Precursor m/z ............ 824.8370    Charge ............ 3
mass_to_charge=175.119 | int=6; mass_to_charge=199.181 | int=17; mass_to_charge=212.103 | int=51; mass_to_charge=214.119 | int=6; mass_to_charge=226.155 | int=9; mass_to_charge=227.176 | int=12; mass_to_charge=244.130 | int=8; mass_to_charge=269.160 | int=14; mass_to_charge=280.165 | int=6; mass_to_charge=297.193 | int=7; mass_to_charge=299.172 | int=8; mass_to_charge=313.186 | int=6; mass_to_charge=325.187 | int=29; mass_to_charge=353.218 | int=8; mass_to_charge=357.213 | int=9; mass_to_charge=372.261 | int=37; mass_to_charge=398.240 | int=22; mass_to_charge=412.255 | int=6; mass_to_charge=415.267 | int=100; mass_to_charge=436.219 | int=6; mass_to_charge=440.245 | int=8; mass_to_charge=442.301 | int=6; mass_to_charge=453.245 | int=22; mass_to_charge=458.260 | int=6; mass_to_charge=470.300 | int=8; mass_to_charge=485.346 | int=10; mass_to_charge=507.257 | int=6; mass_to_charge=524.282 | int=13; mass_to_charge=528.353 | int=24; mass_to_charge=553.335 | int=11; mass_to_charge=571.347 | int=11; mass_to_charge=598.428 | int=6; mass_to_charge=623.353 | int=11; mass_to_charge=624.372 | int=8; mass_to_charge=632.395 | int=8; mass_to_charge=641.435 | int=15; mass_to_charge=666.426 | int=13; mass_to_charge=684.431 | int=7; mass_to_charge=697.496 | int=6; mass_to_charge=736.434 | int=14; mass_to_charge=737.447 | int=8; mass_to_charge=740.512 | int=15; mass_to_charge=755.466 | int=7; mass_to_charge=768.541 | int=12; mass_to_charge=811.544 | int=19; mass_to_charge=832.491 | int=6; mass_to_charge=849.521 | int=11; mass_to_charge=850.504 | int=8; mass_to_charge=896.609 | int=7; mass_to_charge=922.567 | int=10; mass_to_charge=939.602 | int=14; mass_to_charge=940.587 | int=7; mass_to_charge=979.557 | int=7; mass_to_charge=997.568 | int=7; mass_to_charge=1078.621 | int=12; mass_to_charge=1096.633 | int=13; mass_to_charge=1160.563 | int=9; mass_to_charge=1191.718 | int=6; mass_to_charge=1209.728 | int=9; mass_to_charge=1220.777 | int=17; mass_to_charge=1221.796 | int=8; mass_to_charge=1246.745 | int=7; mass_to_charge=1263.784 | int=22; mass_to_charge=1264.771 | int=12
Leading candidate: LLSGVTIAQGGVLPNIQAVLLPK[+43.0058]K [fairly high, 90%]
Modified residues: carbamylation on K23
Theoretical neutral mass: 2471.4839 Da
Explained intensity: 71%
Backbone bonds with an ion: 14 of 23
Neutral mass: 2471.489 Da
Order not shown by the fragments: S3-V5, Q9-G11, P14-I16, P22-K24
Explained peaks: 199.181 -> a2+, 212.103 -> PN internal, 214.119 -> GGV internal, 227.176 -> b2+, 244.130 -> SGV internal, 269.160 -> PK[+43.0058] internal, 299.172 -> QAV internal, 313.186 -> IAQ internal, 325.187 -> LPN internal, 353.218 -> b4-H2O+, 357.213 -> LSGV internal, 398.240 -> y3-NH3+, 412.255 -> IQAV internal, 415.267 -> y3+, 442.301 -> a5+, 453.245 -> PNIQ internal, 470.300 -> b5+, 524.282 -> PNIQA internal, 528.353 -> y4+, 553.335 -> b6-H2O+, 571.347 -> b6+, 623.353 -> PNIQAV internal, 632.395 -> y11++, 641.435 -> y5+, 666.426 -> b7-H2O+, 684.431 -> b7+, 740.512 -> y6+, 755.466 -> b8+, 811.544 -> y7+, 922.567 -> y8-NH3+, 939.602 -> y8+, 979.557 -> b11-H2O+, 997.568 -> b11+, 1078.621 -> b12-H2O+, 1096.633 -> b12+, 1191.718 -> b13-H2O+, 1209.728 -> b13+, 1246.745 -> y11-NH3+, 1263.784 -> y11+

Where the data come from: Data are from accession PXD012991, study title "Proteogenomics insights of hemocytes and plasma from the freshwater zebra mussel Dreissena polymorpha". The sample was obtained from Dreissena polymorpha. Proteins run briefly into SDS-PAGE, excised as a single band, trypsin digested; peptides analysed by LC-MS/MS on a Q Exactive HF. Protease used: trypsin.